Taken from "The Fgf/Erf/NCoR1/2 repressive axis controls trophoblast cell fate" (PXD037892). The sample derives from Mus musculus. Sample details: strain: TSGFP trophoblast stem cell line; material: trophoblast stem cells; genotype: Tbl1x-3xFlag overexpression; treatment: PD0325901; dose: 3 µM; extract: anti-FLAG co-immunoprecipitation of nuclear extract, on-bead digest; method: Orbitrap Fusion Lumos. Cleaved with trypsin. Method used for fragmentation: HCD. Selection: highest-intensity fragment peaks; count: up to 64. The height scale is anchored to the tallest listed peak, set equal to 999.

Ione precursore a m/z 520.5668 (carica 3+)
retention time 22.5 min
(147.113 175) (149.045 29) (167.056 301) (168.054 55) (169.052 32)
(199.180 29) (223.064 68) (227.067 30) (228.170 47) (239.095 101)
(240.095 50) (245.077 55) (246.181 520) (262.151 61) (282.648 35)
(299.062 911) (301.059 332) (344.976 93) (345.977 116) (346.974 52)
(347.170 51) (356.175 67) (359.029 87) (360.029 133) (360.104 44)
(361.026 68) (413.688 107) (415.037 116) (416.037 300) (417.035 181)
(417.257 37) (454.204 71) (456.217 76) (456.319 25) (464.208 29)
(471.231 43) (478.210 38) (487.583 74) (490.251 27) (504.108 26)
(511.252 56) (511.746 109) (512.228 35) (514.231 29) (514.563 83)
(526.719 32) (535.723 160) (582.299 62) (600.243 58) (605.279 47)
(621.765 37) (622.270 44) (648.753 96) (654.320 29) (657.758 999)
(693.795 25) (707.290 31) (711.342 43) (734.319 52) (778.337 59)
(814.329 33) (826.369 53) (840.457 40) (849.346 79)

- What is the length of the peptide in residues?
  Residue count: 13.

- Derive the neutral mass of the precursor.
  Applying (m/z − 1.00728) × 3 yields 1558.679 Da.

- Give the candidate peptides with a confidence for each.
  * (pyro)-QRGEKEDEDEDVK, firm

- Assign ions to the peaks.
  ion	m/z
y1	147.113
y2	246.181
y4	490.251
y5	605.279
y6	734.319
y7	849.346
b4	454.204
b5	582.299
b6	711.342
b6(2+)	356.175
b7	826.369
b7(2+)	413.688
b8(2+)	478.210
b9(2+)	535.723
b10(2+)	600.243
b11(2+)	657.758
b12(2+)	707.290
y2-H2O	228.170
b5-H2O(2+)	282.648
b6-H2O(2+)	347.170
b9-H2O(2+)	526.719
b11-H2O(2+)	648.753
precursor-H2O(3+)	514.563
int ED-H2O	227.067
int ED	245.077
int DED	360.104

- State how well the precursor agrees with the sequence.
  m/z calculated: 520.5655. Resulting error: +2.5 ppm.